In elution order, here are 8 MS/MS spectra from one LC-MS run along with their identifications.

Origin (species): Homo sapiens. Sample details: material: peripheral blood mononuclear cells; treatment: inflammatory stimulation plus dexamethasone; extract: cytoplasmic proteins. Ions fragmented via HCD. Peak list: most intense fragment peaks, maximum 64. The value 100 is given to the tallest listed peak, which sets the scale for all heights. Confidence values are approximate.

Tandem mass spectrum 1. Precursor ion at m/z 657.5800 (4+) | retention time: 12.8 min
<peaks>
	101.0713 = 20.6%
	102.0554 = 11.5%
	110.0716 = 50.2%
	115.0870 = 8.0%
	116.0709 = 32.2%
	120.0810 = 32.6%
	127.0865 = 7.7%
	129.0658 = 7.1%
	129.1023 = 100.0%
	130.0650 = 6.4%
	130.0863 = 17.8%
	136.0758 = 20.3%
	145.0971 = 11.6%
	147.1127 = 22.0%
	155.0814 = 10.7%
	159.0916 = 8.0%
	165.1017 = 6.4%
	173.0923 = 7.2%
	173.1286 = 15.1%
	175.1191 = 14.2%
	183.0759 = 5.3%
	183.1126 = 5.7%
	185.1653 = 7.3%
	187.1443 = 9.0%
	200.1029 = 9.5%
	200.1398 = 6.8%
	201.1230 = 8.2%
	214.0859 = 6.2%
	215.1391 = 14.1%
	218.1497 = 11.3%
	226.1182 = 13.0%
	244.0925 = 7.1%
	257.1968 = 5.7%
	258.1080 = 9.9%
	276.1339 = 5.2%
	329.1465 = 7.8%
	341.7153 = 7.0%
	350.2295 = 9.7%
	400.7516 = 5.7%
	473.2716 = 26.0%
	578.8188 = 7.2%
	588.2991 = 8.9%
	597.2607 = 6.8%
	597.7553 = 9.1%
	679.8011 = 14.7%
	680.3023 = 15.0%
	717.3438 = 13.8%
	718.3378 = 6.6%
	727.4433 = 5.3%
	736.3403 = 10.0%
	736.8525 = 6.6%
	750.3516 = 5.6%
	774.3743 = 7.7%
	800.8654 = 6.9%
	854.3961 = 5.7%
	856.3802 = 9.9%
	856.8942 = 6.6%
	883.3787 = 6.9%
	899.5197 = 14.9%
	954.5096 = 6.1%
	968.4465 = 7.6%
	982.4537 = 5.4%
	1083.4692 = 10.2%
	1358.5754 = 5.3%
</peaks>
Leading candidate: KKKDQVTAQEIFQDNHEDGPTAK
Conf.: high, 99%
Mods: none
Molecular formula: C112H179N33O40
Error: -3.0 ppm
Share of listed intensity explained: 68%
Species: Homo sapiens
Measured neutral mass: 2626.291 Da
Stretches of unproven order: K3-V6, T7-A8, F12-Q13, G19-T21
Peak identities:
b(2)^2 129.10
immonium H 110.07
immonium F 120.08
y(5) 473.27
y(1) 147.11
immonium Q 101.07
y(1)-NH3 130.09
y(12)^2 M+1 680.30
b(8) 899.52
y(12)^2 679.80
y(7) 717.34
internal TA-CO 145.10
immonium E 102.06
y(2) 218.15
internal GP 155.08
y(10) 1083.47
y(13)^2 736.34
internal QE 258.11
y(15)-NH3^2 856.38
internal AQ 200.10
y(11)-NH3^2 597.76
y(6) 588.30
y(2)-NH3 201.12
internal AQE 329.15
internal GP-CO 127.09
y(9) 968.45
b(10)^2 578.82
internal TA 173.09
internal DQ 244.09
y(14)^2 800.87
y(11)-H2O^2 597.26
y(2)-H2O 200.14
y(8) 854.40
b(2) 257.20
b(6) 727.44
internal FQ 276.13

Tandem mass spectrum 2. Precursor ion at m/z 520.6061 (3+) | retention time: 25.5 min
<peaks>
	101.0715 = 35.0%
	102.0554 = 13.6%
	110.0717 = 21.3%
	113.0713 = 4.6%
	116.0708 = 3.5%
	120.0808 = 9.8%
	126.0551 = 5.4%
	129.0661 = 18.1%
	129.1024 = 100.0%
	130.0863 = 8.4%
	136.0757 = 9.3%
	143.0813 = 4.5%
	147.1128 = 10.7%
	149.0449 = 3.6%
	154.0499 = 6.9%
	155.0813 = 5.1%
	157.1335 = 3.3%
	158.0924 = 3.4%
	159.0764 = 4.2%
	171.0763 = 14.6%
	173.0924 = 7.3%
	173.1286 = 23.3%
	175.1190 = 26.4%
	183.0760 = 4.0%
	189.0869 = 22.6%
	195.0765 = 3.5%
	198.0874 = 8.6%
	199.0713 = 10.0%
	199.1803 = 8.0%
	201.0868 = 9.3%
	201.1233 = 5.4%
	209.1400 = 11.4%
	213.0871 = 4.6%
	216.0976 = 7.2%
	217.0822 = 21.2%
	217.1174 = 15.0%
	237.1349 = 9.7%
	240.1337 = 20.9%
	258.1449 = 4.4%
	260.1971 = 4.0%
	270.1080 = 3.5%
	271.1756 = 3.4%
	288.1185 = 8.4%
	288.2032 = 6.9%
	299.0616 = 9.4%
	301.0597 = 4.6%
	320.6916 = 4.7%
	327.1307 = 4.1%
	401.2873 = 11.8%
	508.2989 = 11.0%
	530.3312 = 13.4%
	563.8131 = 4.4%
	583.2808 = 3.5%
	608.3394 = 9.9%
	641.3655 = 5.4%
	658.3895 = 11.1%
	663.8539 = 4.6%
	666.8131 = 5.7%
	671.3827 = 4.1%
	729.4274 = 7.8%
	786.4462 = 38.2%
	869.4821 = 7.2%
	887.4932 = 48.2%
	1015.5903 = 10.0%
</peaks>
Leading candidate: GASEAEKTGAQELLR
Conf.: high, 99%
Mods: none
Molecular formula: C64H110N20O25
Error: +0.9 ppm
Share of listed intensity explained: 43%
Species: Homo sapiens
Measured neutral mass: 1558.796 Da
Stretches of unproven order: G1-A2, A5-E6
Peak identities:
y(8) 887.49
y(7) 786.45
a(2) 101.07
y(1) 175.12
b(2) 129.07
immonium E 102.06
y(4) 530.33
y(3) 401.29
y(5) 658.39
y(9)^2 508.30
y(9) 1015.59
y(11)^2 608.34
b(3)-H2O 198.09
internal ASE 288.12
y(6) 729.43
b(3) 216.10
y(8)-H2O 869.48
y(2) 288.20
y(5)-NH3 641.37
y(5)-H2O^2 320.69
y(12)-H2O^2 663.85
y(10)-H2O^2 563.81
b(4)-H2O 327.13
internal ASE-H2O 270.11
y(1)-NH3 158.09
y(2)-NH3 271.18

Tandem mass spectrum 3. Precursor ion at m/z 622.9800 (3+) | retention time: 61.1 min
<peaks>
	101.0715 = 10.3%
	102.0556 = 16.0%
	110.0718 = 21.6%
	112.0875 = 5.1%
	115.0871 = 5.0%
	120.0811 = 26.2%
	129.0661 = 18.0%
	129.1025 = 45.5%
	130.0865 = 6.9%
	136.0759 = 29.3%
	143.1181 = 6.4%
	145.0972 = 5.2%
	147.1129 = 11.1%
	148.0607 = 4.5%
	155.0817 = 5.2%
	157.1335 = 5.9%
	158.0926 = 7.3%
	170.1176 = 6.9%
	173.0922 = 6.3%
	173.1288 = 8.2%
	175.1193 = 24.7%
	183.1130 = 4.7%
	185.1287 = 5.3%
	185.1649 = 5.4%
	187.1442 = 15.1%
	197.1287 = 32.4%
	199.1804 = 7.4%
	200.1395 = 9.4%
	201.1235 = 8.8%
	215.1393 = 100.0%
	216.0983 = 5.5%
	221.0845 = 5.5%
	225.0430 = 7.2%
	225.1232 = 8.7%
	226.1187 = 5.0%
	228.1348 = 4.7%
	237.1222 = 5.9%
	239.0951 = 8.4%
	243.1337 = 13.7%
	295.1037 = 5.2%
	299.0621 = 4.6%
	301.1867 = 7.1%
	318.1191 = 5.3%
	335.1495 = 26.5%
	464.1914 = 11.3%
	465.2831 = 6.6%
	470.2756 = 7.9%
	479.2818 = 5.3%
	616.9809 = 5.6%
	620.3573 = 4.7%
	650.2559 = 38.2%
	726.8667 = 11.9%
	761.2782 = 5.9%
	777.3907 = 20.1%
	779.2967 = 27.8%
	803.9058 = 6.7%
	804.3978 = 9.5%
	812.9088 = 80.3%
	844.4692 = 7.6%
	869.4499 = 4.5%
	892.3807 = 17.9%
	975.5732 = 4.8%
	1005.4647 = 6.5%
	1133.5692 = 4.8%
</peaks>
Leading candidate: EIATYRKLLEGEEC(cam)R
Conf.: fairly high, 90%
Mods: carbamidomethylation on C14
Molecular formula: C79H131N23O27S
Error: -6.6 ppm
Share of listed intensity explained: 60%
Measured neutral mass: 1865.918 Da
Stretches of unproven order: Y5-R6, G11-E12
Peak identities:
a(2) 215.14
y(13)^2 812.91
y(5) 650.26
immonium Y 136.08
y(6) 779.30
y(2) 335.15
y(1) 175.12
y(12)^2 777.39
y(7) 892.38
a(1) 102.06
b(2) 243.13
y(11)^2 726.87
y(3) 464.19
y(13)-NH3^2 804.40
b(2)-H2O 225.12
b(7)-H2O 844.47
y(1)-NH3 158.09
y(13)-H2O^2 803.91
y(8) 1005.46
internal AT 173.09
internal IA-CO 157.13
prec-H2O^3 616.98
internal IA 185.13
y(2)-NH3 318.12
b(8)-H2O^2 479.28
internal AT-H2O 155.08
internal AT-CO 145.10
immonium R-NH3 112.09
y(9) 1133.57
y(14)^2 869.45

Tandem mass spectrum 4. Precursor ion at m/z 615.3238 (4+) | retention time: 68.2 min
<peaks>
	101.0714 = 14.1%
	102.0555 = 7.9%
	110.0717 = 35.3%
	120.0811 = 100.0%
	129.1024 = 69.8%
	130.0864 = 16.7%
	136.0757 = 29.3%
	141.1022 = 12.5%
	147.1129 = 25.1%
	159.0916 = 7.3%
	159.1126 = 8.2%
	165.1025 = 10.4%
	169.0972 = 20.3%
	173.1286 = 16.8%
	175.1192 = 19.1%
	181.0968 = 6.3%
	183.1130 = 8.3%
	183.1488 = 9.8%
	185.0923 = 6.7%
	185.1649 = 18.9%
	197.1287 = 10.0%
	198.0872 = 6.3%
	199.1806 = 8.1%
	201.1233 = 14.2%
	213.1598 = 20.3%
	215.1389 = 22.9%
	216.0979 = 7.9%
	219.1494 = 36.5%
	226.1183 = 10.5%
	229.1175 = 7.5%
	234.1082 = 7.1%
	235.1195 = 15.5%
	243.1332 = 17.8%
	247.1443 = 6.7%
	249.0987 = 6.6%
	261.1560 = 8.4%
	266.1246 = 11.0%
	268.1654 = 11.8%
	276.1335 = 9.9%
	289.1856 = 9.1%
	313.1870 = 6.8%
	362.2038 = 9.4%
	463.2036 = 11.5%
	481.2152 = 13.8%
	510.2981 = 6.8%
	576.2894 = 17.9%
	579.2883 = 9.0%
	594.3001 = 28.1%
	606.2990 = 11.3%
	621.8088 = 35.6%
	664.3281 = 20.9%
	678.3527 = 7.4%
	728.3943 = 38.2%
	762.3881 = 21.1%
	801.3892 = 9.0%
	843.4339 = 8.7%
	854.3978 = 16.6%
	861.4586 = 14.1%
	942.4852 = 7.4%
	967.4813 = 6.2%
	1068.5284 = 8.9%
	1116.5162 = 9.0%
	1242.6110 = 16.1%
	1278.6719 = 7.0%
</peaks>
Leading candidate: HQQSIPAVLEIPSKEHPYDAAK
Conf.: high, 99%
Mods: none
Molecular formula: C110H172N30O34
Error: +0.4 ppm
Share of listed intensity explained: 45%
Species: Homo sapiens
Measured neutral mass: 2457.266 Da
Stretches of unproven order: H1-Q2, Q3-S4, P6-A7, L9-E10, P12-E15, P17-D19
Peak identities:
y(1)-H2O 129.10
y(11)^2 621.81
immonium H 110.07
immonium Y 136.08
b(5) 594.30
y(1) 147.11
b(7) 762.39
y(6) 664.33
b(5)-H2O 576.29
y(1)-NH3 130.09
y(11) 1242.61
y(2)-NH3 201.12
immonium Q 101.07
b(8) 861.46
b(4) 481.22
internal PAV 268.17
b(4)-H2O 463.20
b(2) 266.12
y(3) 289.19
internal PSKEH 579.29
y(7) 801.39
immonium E 102.06
y(12)^2 678.35
internal PSK 313.19
b(2)-NH3 249.10

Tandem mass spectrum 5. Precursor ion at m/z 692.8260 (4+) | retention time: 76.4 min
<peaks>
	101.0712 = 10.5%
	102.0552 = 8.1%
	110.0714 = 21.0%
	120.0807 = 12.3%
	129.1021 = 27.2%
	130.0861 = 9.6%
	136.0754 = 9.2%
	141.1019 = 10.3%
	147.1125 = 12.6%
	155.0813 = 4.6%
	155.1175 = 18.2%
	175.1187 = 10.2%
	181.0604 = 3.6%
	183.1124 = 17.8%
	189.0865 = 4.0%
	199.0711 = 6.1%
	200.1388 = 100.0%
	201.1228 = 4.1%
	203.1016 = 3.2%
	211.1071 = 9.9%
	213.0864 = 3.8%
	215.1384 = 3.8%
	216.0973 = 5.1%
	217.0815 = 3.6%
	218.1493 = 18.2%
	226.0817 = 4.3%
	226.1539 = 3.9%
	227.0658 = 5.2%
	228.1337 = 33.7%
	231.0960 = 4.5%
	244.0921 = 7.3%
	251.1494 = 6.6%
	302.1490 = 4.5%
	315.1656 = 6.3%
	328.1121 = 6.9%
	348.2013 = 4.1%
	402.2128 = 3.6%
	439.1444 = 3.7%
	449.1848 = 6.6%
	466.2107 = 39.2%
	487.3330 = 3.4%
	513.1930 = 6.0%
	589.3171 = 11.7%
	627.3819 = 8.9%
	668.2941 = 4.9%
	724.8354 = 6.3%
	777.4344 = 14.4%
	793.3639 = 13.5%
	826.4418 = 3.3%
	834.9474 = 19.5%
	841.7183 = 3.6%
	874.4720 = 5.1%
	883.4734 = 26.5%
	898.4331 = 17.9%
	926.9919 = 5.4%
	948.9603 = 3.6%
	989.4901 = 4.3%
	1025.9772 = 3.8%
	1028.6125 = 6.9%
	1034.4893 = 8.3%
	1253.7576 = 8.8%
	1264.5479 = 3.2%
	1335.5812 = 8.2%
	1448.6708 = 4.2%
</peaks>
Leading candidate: NIQDTEGNTPLHLAC(cam)DEERVEEAK
Conf.: fairly high, 90%
Mods: carbamidomethylation on C15
Molecular formula: C113H182N34O45S
Error: +1.1 ppm
Share of listed intensity explained: 56%
Species: Homo sapiens
Measured neutral mass: 2767.275 Da
Stretches of unproven order: N1-I2, Q3-E6, G7-N8, P10-L11, C15-D16, E17-E22
Peak identities:
a(2) 200.14
b(2) 228.13
y(1)-H2O 129.10
immonium H 110.07
y(2) 218.15
y(15)^2 898.43
y(13)^2 793.36
y(1) 147.11
immonium Q 101.07
b(2)-NH3 211.11
y(1)-NH3 130.09
y(18)^2 1034.49
y(11) 1335.58
immonium E 102.06
internal QD 244.09
internal LH 251.15
y(12)^2 724.84
internal DT-H2O 199.07
internal NT 216.10
y(11)^2 668.29
internal TE 231.10
y(8) 989.49
y(12) 1448.67
y(2)-NH3 201.12
internal PLH 348.20
internal DT-CO 189.09
y(18)-NH3^2 1025.98
internal TE-H2O 213.09
internal DT 217.08
y(16)^2 948.96
y(10) 1264.55
internal TE-CO 203.10

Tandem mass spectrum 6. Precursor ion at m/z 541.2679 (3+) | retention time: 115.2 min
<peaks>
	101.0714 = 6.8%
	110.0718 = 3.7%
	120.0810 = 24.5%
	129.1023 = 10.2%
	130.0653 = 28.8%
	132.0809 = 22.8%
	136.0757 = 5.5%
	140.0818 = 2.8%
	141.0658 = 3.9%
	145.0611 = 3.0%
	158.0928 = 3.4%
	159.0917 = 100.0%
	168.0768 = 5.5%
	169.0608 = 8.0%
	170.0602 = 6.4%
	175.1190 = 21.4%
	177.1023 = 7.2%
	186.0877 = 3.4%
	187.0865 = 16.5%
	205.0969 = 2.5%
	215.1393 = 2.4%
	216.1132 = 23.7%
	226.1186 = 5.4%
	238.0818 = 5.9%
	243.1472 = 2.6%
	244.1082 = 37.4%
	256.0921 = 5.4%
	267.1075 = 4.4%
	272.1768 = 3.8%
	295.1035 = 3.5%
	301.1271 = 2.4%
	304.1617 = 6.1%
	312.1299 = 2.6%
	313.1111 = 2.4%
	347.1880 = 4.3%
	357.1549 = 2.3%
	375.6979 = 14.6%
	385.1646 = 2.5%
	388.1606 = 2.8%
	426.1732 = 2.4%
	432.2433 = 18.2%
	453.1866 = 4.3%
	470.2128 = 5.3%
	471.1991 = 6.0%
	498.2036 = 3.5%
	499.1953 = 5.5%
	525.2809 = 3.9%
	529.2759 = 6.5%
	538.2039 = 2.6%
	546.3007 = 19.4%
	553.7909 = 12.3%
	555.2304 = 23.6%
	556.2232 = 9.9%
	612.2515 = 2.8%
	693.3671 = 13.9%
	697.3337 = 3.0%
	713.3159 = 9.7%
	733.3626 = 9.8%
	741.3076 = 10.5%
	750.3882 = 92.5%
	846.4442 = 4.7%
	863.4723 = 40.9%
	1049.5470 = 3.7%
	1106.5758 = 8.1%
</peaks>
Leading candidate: QGSGWGWLGFNKER
Conf.: high, 99%
Mods: none
Molecular formula: C74H104N22O20
Error: +1.3 ppm
Share of listed intensity explained: 76%
Species: Homo sapiens
Measured neutral mass: 1620.782 Da
Stretches of unproven order: Q1-G2, S3-W5, N11-K12
Peak identities:
immonium W 159.09
y(6) 750.39
y(7) 863.47
internal GW 244.11
immonium F 120.08
internal GW-CO 216.11
b(6)-H2O 555.23
y(1) 175.12
y(4) 546.30
y(7)^2 432.24
y(6)^2 375.70
y(5) 693.37
y(9)^2 553.79
b(7)-H2O 741.31
y(6)-NH3 733.36
y(9) 1106.58
b(2)-NH3 169.06
internal GF-CO 177.10
a(1) 101.07
y(4)-NH3 529.28
y(2) 304.16
b(2)-H2O 168.08
b(5)-NH3 499.20
b(3)-NH3 256.09
y(7)-NH3 846.44
y(5)^2 347.19
y(8)^2 525.28
y(8) 1049.55
b(2) 186.09
a(2) 158.09
internal GS 145.06
internal GSGW 388.16
internal NK 243.15
b(4)-H2O 312.13
internal GF 205.10
b(4)-NH3 313.11
internal GWG 301.13

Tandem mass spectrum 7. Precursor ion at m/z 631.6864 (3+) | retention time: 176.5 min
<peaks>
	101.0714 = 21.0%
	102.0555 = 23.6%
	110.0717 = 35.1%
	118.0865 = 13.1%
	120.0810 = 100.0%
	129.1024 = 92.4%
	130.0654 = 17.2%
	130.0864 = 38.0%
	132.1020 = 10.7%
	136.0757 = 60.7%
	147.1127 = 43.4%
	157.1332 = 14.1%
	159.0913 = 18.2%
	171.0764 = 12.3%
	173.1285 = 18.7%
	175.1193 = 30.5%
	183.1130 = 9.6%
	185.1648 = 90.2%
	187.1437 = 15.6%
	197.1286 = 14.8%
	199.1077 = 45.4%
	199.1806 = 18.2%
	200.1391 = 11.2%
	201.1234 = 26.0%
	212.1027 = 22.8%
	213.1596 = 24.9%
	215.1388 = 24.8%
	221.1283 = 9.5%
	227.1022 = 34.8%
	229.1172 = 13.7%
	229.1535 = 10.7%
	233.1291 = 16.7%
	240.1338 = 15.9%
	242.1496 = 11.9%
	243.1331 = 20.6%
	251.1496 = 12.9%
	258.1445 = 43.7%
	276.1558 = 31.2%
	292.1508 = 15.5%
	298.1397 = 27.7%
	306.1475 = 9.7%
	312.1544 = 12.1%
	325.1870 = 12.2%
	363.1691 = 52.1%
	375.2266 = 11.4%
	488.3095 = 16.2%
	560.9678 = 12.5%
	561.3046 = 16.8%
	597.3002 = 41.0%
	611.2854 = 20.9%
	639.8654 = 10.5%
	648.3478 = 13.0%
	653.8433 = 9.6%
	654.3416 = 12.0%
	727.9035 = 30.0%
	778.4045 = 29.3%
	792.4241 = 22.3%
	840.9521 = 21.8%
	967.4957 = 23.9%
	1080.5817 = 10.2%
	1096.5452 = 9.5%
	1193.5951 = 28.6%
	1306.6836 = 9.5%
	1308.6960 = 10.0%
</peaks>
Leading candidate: VLPEALERWPVDLVEK
Conf.: fairly high, 90%
Mods: none
Molecular formula: C88H141N21O25
Error: -1.8 ppm
Share of listed intensity explained: 37%
Species: Homo sapiens
Measured neutral mass: 1892.037 Da
Stretches of unproven order: V1-L2, A5-D12
Peak identities:
y(1)-H2O 129.10
a(2) 185.16
y(2)-H2O 258.14
y(1) 147.11
y(1)-NH3 130.09
y(2) 276.16
y(12)^2 727.90
internal PEA 298.14
b(2) 213.16
immonium E 102.06
y(13)^2 792.42
y(14)^2 840.95
immonium W 159.09
y(14)^3 M+1 561.30
y(4) 488.31
y(14)^3 560.97
internal PVD 312.15
y(3) 375.23

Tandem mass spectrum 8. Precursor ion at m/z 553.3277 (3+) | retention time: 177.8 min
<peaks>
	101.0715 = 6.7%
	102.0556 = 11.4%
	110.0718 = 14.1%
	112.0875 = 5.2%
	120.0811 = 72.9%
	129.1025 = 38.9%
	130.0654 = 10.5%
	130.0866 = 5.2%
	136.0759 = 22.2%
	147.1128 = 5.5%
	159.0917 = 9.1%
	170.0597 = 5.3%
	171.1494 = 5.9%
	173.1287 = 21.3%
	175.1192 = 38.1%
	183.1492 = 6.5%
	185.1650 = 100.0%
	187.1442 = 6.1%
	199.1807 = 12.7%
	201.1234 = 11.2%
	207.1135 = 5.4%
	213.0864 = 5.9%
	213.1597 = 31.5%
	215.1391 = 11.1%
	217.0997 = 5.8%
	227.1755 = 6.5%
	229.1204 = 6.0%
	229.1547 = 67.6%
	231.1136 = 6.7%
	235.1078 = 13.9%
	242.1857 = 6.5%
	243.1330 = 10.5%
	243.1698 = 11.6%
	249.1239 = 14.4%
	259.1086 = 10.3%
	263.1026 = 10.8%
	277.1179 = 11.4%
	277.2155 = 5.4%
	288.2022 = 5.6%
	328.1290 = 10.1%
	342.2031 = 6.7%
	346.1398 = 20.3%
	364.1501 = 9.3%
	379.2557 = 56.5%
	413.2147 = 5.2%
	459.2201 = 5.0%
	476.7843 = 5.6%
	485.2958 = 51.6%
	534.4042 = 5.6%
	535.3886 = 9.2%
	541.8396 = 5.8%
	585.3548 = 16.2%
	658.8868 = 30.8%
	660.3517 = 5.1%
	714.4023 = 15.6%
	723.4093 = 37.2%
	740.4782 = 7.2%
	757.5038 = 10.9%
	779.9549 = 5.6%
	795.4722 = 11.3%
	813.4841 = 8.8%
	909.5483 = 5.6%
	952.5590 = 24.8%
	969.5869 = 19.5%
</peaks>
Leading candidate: VIEFSIPDSLLIRR
Conf.: high, 99%
Mods: none
Molecular formula: C76H128N20O21
Error: +3.0 ppm
Share of listed intensity explained: 69%
Species: Homo sapiens
Measured neutral mass: 1656.961 Da
Stretches of unproven order: P7-D8, S9-R13
Peak identities:
a(2) 185.17
immonium F 120.08
y(6)^2 379.26
y(8)^2 485.30
y(1) 175.12
y(12)^2 723.41
b(2) 213.16
y(11)^2 658.89
y(8)-NH3 952.56
internal SI-CO 173.13
internal EFS-H2O 346.14
y(8) 969.59
y(10)^2 585.35
y(12)-H2O^2 714.40
internal EF-CO 249.12
internal FS 235.11
internal LL-CO 199.18
internal EF 277.12
immonium E 102.06
internal SI 201.12
internal IE-CO 215.14
y(6) 757.50
internal IE 243.13
internal EF-H2O 259.11
internal EFS 364.15
y(6)-NH3 740.48
b(3) 342.20
internal LL 227.18
internal PD 213.09
y(9)^2 541.84
y(13)^2 779.95
y(8)-NH3^2 476.78
internal FS-CO 207.11
immonium R-NH3 112.09